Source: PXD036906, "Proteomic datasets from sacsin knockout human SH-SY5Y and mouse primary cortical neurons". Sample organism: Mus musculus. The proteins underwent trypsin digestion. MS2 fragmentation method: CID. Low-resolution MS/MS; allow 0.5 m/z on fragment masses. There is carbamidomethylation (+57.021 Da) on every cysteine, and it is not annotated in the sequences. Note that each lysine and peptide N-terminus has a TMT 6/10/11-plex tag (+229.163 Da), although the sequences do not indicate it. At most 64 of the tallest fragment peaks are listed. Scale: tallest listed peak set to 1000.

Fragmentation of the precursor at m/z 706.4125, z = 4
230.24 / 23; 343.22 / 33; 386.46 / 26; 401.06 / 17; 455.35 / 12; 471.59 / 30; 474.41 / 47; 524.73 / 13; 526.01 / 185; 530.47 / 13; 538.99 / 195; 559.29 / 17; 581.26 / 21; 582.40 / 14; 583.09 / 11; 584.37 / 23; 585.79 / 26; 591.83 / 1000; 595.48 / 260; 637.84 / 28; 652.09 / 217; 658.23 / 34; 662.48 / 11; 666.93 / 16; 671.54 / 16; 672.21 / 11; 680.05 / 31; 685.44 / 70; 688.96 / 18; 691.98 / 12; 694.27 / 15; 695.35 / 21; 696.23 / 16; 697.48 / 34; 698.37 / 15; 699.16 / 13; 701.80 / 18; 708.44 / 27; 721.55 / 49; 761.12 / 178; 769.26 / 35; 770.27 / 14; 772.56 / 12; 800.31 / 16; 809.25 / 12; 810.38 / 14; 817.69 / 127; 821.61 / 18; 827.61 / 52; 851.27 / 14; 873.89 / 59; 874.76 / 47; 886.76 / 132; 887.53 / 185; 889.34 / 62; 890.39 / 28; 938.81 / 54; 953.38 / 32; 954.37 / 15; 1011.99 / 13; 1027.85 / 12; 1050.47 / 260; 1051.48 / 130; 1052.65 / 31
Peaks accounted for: 343.22 -> y3+, 769.26 -> y7+, 953.38 -> y9+, 1050.47 -> y10+, 761.12 -> y12++, 817.69 -> y13++, 873.89 -> y14++, 938.81 -> y15++, 474.41 -> b7++, 538.99 -> b8++, 595.48 -> b9++, 652.09 -> b10++, 708.44 -> b11++, 887.53 -> b12++, 591.83 -> b12+++, 695.35 -> y11-H2O++, 584.37 -> b4-NH3+, 526.01 -> y10++ or b3-H2O+, 770.27 -> y7+ 13C, 954.37 -> y9+ 13C, 1051.48 -> y10+ 13C
Top hit: RASGQAFELILKPPSPISEAPR, 99%
Mods: only the fixed ones; Elemental formula: C122[13C]8H214N32[15N]2O35; Monoisotopic mass: 2821.6220 Da; Precursor error: -0.4 ppm; Intensity explained: 74%; Bond coverage: 9 of 21; Protein's organism: Mus musculus